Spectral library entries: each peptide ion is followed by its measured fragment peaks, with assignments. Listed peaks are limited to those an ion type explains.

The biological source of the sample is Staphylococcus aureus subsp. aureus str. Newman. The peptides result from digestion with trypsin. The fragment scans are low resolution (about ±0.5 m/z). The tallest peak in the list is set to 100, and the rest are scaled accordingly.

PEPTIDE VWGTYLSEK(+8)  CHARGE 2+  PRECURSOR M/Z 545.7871
258.15: 8.7 "a2"
286.13: 18.6 "b2"
371.27: 2.6 "y3"
487.50: 3.6 "y8-18(2+)"
496.23: 11.2 "y8(2+)"
536.71: 27.3 "parent-18(2+)"
647.44: 4.4 "y5"
720.43: 1.6 "b6"
748.49: 4.0 "y6"
787.44: 6.2 "y7-18"
805.49: 100.0 "y7"
806.48: 1.6 "y7+i"
991.56: 6.1 "y8"
Estimated confidence: near certain